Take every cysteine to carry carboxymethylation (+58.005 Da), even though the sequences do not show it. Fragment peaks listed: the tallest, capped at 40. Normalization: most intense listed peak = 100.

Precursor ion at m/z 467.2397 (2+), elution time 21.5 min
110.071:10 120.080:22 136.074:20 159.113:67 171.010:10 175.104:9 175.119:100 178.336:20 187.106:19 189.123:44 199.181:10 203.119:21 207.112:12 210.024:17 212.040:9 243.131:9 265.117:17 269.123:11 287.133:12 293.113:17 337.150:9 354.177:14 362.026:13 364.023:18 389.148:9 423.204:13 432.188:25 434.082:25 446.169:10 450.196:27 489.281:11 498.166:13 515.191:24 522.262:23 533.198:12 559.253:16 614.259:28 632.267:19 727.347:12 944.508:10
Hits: {"SVGGACVLVA": 0.90}
Modified residues: only the fixed ones
Theoretical neutral mass: 932.4637 Da
Cleavages seen: 4 of 9
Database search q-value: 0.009
Order not fixed by the main ion series: S1-V2, G3-C6, V9-A10
Assigned peaks: 159.113 -> a2; 187.106 -> b2; 189.123 -> y2; 354.177 -> b5-H2O; 389.148 -> int. GACV; 515.191 -> b6-H2O; 533.198 -> b6; 614.259 -> b7-H2O; 632.267 -> b7; 727.347 -> b8-H2O

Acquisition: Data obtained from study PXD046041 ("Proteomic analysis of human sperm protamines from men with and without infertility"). Material from Homo sapiens was analysed. Experimental condition: material: sperm; extract: acid-extracted protamines, gel bands of protamine 1 and 2. The enzyme used for digestion was trypsin. Acquisition was done on Orbitrap Fusion Lumos.